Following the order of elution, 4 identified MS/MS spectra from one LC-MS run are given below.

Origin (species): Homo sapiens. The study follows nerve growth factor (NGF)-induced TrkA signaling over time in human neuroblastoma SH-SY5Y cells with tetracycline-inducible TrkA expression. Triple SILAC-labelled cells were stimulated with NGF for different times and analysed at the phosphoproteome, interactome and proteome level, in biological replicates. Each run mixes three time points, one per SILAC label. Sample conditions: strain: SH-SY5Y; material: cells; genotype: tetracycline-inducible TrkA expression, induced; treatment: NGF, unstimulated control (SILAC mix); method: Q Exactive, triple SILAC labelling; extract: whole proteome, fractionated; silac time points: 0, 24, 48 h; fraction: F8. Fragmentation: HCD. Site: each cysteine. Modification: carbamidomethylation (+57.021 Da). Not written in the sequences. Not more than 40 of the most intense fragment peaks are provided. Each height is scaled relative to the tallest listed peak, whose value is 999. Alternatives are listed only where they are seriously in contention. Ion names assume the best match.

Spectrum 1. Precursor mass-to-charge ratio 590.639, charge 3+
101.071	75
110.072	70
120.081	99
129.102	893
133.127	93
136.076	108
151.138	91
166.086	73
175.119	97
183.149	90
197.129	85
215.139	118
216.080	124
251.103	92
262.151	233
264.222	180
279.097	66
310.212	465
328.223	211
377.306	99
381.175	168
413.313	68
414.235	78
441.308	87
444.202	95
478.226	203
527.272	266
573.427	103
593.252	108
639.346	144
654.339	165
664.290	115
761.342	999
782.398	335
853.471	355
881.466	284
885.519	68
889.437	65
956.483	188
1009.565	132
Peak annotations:
761.342,y7
853.471,a7
782.398,b6
881.466,b7
262.151,y2
478.226,y4
381.175,y7 2+
654.339,b5
1009.565,b8
664.290,y6
593.252,y5
175.119,y1
444.202,b3
101.071,imm Q
889.437,y8
Call: [Acetyl]-MNRPIQVKPADSESR
Confidence in the match: secure

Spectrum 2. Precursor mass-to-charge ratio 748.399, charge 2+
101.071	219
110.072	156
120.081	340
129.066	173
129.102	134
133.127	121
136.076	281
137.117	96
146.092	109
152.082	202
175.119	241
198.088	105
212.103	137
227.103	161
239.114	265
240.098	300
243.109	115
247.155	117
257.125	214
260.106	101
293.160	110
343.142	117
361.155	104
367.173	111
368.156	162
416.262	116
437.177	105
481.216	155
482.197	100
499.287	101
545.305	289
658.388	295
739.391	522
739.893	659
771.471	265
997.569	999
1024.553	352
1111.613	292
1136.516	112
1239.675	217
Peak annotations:
997.569,y8
739.893,precursor-H2O 2+ 13C
739.391,precursor-H2O 2+
240.098,b2-NH3
658.388,y5
1111.613,y9
545.305,y4
239.114,b2-H2O
771.471,y6
175.119,y1
101.071,a1
1239.675,y10
257.125,b2
368.156,b3-NH3
227.103,int(PE)
481.216,b4-H2O
212.103,int(NP)
416.262,y3
243.109,int(QN)
367.173,b3-H2O
499.287,y8 2+
482.197,b4-NH3
Call: QQQNPELIEQLR
Confidence in the match: secure

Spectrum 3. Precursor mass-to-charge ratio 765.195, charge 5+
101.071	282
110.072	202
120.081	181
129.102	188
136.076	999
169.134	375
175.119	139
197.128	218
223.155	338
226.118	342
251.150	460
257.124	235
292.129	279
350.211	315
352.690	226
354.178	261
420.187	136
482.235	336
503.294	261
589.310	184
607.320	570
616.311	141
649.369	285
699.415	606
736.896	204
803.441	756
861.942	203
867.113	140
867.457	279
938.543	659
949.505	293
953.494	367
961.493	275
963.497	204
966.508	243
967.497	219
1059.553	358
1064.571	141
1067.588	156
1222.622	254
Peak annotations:
136.076,imm Y
803.441,b8
938.543,y9
699.415,y6
607.320,b6
251.150,b2
169.134,int(PV-CO)
1059.553,y20 2+
226.118,int(QP)
223.155,a2
482.235,int(QQPQ)
350.211,y6 2+
101.071,imm Q
292.129,int(YQ)
961.493,y18 2+
354.178,int(QQP)
503.294,y4
1222.622,b11
966.508,b9
257.124,int(QQ)
352.690,b7 2+
197.128,int(PV)
736.896,y14 2+
861.942,y16 2+
110.072,imm H
589.310,b6-H2O
1067.588,y10
616.311,int(PVYQQ)
867.113,y24 3+
175.119,y1
420.187,int(YQQ)
Call: HIPTSAPVYQQPQQQPVAQSYGGYKEPAAPVSIQR at M+1
Confidence in the match: probable

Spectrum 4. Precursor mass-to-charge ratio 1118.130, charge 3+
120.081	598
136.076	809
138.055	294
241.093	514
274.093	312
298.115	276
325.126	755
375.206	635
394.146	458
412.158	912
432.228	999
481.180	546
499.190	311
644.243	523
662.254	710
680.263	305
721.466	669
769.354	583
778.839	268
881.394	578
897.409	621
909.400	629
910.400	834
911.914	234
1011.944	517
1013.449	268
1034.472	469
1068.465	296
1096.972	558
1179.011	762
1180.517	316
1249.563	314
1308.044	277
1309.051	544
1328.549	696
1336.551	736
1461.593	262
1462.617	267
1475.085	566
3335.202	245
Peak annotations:
432.228,y4
412.158,b7-H2O
136.076,imm Y
325.126,b6-H2O
1336.551,y26 2+
662.254,b9-H2O
375.206,y3
909.400,y17 2+
897.409,y8
120.081,imm F
769.354,y7
1096.972,y21 2+
1034.472,y9
1249.563,y11
499.190,b8-H2O
680.263,b9
1068.465,y20 2+
1308.044,y25 2+
778.839,y14 2+
1461.593,y28 2+
Call: GGGGGGSSYGGSDYGNGFGGFGSYSQHQSSYGPMK at M+1
Confidence in the match: probable